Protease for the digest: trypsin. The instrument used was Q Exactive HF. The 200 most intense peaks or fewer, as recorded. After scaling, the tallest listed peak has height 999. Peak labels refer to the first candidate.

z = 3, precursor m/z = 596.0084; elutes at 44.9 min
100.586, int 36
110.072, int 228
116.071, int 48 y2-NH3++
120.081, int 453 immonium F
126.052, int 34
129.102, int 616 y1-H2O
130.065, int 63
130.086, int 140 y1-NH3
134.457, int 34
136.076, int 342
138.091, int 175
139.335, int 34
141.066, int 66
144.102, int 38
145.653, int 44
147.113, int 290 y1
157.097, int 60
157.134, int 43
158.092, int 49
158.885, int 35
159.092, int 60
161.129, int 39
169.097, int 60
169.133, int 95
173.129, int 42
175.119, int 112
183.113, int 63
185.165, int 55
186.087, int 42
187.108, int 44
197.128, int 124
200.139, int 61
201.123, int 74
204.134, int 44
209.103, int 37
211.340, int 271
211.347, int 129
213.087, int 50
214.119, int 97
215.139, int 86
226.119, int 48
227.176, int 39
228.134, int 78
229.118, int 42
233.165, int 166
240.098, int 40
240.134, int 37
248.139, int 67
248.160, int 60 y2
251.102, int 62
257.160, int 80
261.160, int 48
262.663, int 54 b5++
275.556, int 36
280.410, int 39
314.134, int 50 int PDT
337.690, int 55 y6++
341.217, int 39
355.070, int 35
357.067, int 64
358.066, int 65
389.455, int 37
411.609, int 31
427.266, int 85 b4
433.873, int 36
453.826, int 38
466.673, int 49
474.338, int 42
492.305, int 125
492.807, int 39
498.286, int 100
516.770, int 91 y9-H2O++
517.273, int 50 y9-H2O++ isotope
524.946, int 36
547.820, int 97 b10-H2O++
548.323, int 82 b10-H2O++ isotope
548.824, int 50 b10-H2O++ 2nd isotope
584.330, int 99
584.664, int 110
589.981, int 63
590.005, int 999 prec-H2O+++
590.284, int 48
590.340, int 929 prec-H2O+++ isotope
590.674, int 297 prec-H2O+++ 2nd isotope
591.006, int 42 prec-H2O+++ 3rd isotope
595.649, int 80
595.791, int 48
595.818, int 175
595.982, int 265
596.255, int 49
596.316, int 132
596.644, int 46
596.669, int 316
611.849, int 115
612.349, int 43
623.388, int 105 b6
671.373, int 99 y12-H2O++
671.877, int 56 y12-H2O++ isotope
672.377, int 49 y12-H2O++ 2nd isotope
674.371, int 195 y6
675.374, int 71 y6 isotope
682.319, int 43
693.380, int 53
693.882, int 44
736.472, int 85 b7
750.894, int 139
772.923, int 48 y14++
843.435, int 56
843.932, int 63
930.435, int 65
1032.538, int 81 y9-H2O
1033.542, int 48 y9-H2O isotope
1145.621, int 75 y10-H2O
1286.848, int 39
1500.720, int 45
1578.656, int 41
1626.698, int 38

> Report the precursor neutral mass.
That works out to 1785.003 Da: (m/z − 1.00728) × 3.

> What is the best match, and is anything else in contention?
1) KLNAPVLFTQPDTLTK	0.99